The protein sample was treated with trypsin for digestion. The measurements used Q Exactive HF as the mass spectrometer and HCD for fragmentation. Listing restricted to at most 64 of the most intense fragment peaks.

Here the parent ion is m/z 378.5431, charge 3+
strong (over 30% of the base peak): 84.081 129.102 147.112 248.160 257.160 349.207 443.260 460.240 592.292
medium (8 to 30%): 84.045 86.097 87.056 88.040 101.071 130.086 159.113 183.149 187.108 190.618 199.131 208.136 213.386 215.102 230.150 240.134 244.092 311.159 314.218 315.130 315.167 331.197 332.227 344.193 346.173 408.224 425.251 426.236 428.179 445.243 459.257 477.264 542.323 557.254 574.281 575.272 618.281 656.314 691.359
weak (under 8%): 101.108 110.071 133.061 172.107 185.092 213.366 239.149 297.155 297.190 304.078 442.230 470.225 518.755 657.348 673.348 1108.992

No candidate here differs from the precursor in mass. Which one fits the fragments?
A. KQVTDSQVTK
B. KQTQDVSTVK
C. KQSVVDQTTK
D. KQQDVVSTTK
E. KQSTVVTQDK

The answer is C. A count of matched b and y ions gives 3 for A, 2 for B, 11 for C, 4 for D and 4 for E.

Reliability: 99%
Labelled peaks:
147.112: y1
248.160: y2
349.207: y3
477.264: y4
592.292: y5
691.359: y6
257.160: b2
344.193: b3
443.260: b4
542.323: b5
657.348: b6
129.102: y1-H2O
130.086: y1-NH3
230.150: y2-H2O
331.197: y3-H2O
459.257: y4-H2O
460.240: y4-NH3
574.281: y5-H2O
673.348: y6-H2O
239.149: b2-H2O
240.134: b2-NH3
425.251: b4-H2O
426.236: b4-NH3
101.108: a1
159.113: internal SV-CO
187.108: internal SV
215.102: internal VD
244.092: internal DQ
297.155: internal QSV-H2O
315.167: internal QSV
442.230: internal VVDQ
84.045: Q-NH3 immonium
84.081: K-NH3 immonium
88.040: D immonium
101.071: Q immonium